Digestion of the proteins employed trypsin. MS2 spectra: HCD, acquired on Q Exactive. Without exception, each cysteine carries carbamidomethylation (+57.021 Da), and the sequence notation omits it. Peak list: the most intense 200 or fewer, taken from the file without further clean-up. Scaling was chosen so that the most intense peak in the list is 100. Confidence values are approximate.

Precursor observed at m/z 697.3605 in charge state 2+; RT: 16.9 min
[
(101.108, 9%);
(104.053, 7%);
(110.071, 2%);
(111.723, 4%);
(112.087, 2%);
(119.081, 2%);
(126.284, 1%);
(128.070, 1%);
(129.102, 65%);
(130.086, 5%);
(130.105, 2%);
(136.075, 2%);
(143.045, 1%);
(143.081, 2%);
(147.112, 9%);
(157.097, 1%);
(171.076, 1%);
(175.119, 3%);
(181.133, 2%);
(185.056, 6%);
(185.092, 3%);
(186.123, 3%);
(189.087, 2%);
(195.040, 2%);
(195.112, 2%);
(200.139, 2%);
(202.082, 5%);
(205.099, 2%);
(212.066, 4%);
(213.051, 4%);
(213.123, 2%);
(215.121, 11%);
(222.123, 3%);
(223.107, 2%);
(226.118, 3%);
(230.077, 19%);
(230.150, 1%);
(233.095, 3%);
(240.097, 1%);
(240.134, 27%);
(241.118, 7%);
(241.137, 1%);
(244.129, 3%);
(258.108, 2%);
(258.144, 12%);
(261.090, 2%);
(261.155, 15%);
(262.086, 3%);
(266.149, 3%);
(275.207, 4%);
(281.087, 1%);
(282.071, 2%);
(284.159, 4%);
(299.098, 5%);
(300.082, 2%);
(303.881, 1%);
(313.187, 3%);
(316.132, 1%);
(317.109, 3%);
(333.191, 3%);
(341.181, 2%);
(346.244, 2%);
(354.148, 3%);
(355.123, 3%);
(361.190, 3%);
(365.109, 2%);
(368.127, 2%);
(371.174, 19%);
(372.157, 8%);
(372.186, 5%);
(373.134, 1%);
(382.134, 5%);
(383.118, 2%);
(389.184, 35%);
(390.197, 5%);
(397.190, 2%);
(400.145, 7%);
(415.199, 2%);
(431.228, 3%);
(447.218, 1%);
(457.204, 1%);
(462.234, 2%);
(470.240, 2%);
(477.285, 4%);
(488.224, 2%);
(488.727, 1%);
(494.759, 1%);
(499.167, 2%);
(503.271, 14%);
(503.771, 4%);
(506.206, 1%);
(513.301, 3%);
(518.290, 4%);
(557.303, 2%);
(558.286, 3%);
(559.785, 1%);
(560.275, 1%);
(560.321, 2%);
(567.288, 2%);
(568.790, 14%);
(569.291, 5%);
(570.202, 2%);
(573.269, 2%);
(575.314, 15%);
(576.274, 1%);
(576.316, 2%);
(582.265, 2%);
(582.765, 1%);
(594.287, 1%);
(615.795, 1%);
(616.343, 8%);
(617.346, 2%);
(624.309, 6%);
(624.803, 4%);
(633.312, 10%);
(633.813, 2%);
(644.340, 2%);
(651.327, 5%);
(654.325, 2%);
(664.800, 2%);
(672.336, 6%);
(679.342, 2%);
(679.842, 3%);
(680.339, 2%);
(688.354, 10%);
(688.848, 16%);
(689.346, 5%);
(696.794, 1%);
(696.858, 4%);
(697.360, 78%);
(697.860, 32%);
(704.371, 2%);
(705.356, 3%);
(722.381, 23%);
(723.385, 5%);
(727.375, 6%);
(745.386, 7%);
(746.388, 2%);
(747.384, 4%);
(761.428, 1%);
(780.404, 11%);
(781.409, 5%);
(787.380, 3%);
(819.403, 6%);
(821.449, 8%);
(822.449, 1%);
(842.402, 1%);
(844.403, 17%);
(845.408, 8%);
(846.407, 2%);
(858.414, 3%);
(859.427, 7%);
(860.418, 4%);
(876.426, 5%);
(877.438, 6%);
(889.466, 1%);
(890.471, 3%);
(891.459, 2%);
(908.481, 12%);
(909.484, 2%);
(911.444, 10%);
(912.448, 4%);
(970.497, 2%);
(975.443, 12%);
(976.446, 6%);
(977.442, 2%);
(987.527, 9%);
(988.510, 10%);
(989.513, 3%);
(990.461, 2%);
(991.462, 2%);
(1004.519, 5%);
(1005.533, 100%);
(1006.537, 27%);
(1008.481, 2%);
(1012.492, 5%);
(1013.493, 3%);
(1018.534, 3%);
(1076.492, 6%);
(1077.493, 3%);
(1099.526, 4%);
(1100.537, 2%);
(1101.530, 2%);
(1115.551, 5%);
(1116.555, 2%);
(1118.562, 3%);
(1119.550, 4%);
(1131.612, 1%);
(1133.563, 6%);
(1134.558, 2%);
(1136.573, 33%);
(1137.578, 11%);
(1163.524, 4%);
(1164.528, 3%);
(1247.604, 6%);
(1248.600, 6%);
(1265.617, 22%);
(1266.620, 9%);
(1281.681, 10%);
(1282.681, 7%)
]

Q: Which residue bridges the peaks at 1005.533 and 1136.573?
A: The gap equals 131.040 and corresponds to methionine (M), which has a residue mass of 131.040.

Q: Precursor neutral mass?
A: The value is 1392.706 Da, the product of (m/z − 1.00728) and 2.

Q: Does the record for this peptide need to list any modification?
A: None to report.

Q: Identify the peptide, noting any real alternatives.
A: KEMPSVFGKENK
Match probability: 0.99

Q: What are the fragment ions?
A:
  101.108 a1
  104.053 imm. M
  129.102 y1-H2O
  130.086 y1-NH3
  130.105 y1-H2O isotope
  147.112 y1
  157.097 int PS-CO
  185.092 int PS
  186.123 int GK
  230.150 a2
  233.095 int EM-CO
  240.134 b2-H2O
  241.118 b2-NH3
  241.137 b2-H2O isotope
  244.129 y2-NH3
  258.144 b2
  261.090 int EM
  261.155 y2
  266.149 int PSV-H2O
  284.159 int PSV
  316.132 int MPS
  333.191 int FGK
  361.190 a3
  371.174 b3-H2O
  372.157 b3-NH3
  372.186 y3-H2O
  389.184 b3
  390.197 y3
  415.199 int MPSV
  431.228 int PSVF
  462.234 int FGKE
  494.759 y9-NH3++
  503.271 y9++
  503.771 y9++ isotope
  518.290 y4
  557.303 y5-H2O
  558.286 y5-NH3
  559.785 y10-H2O++
  560.275 y10-NH3++
  567.288 b10++
  568.790 y10++
  569.291 y10++ isotope
  573.269 b5
  575.314 y5
  576.316 y5 isotope
  615.795 b11-NH3++
  616.343 int PSVFGK
  617.346 int PSVFGK isotope
  624.309 b11++
  624.803 y11-NH3++
  633.312 y11++
  633.813 y11++ isotope
  644.340 a6
  654.325 b6-H2O
  672.336 b6
  688.354 p-H2O++
  688.848 p-NH3++
  689.346 p-NH3++ isotope
  697.360 p++
  697.860 p++ isotope
  704.371 y6-H2O
  705.356 y6-NH3
  722.381 y6
  723.385 y6 isotope
  819.403 b7
  821.449 y7
  822.449 y7 isotope
  858.414 b8-H2O
  876.426 b8
  890.471 y8-H2O
  891.459 y8-NH3
  908.481 y8
  909.484 y8 isotope
  987.527 y9-H2O
  988.510 y9-NH3
  989.513 y9-NH3 isotope
  1004.519 b9
  1005.533 y9
  1006.537 y9 isotope
  1115.551 b10-H2O
  1116.555 b10-H2O isotope
  1118.562 y10-H2O
  1119.550 y10-NH3
  1133.563 b10
  1134.558 b10 isotope
  1136.573 y10
  1137.578 y10 isotope
  1247.604 b11
  1248.600 b11 isotope
  1265.617 y11
  1266.620 y11 isotope

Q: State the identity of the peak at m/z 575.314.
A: m/z 575.314, ion y5, the last 5 residues (GKENK), charge 1+.

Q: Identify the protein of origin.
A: EH domain-containing protein 2 (EHD2, Q9NZN4), residues 316 to 327 (shared; other genes: 1).